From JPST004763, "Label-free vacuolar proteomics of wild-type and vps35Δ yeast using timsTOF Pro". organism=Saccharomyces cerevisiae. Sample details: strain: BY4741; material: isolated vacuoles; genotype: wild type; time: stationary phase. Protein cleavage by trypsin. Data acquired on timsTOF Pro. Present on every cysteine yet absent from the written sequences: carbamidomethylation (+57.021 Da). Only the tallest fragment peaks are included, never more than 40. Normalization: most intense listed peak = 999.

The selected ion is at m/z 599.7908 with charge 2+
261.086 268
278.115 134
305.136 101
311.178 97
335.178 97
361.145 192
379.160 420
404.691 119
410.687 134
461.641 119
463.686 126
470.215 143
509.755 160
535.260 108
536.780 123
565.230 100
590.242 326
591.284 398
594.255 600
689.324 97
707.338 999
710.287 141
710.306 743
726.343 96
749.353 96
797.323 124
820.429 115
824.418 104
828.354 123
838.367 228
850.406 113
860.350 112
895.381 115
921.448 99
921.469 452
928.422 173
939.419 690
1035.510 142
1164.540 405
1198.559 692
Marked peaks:
- y5, 594.26
- y6 +I, 707.34
- y7 +L, 820.43
- y8 +T, 921.47
- y9 +N, 1035.51
- b2 +YN, 278.12
- b3 +T, 379.16
- y6-H2O, 689.32
- b2-NH3, 261.09
- b3-H2O, 361.15
- prec-NH3++, 591.28
Call: YNTLIEM(ox)NGK 99%
PTMs: oxidation on M7 | Elemental formula: C51H83N13O18S | Monoisotopic mass: 1197.5700 Da | Bond coverage: 5 of 9 | Source protein: Vacuolar protein sorting-associated protein 27 (VPS27, P40343)